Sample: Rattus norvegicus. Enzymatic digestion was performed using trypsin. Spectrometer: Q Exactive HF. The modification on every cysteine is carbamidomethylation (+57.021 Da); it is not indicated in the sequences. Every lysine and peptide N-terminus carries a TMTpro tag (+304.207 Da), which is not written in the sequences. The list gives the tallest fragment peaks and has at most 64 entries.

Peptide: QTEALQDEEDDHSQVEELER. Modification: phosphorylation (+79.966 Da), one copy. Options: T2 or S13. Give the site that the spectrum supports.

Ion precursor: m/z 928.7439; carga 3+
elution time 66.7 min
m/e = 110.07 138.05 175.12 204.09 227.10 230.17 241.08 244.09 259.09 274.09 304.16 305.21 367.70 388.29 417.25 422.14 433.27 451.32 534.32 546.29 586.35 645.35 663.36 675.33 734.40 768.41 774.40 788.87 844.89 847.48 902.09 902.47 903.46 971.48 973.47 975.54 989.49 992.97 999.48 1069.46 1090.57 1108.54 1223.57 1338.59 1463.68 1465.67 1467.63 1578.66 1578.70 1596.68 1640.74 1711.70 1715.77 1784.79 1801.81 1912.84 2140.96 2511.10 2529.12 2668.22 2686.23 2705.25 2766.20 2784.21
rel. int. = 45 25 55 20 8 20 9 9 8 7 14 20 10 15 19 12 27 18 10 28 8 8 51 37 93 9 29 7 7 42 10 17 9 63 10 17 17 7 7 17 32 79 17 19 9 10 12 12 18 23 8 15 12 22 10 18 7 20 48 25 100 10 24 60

Site assignment: S13 (QTEALQDEEDDHS(+79.97)QVEELER). b3 at 663.36, b4 at 734.40 and b5 at 847.48 can be matched with the modification on S13, but not with it on T2.

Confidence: near certain
Fragment assignments:
immonium H 110.07
y1 175.12
EE-H2O internal 241.08
QD internal 244.09
EE internal 259.09
y2 304.16
cleaved tag 305.21
y3 417.25
b1 433.27
b2 534.32
y4 546.29
b3-H2O 645.35
b3 663.36
y5 675.33
b4 734.40
y6 774.40
b5 847.48
y8-H3PO4 971.48
b6 975.54
y8 1069.46
b7 1090.57
y9-H3PO4 1108.54
y10-H3PO4 1223.57
y11-H3PO4 1338.59
b10 1463.68
y12-H3PO4 1467.63
b11 1578.70
y13-H3PO4 1596.68
y14-H3PO4 1711.70
b12 1715.77
b13-H3PO4 1784.79
b14-H3PO4 1912.84
b16-H3PO4 2140.96
precursor 2784.21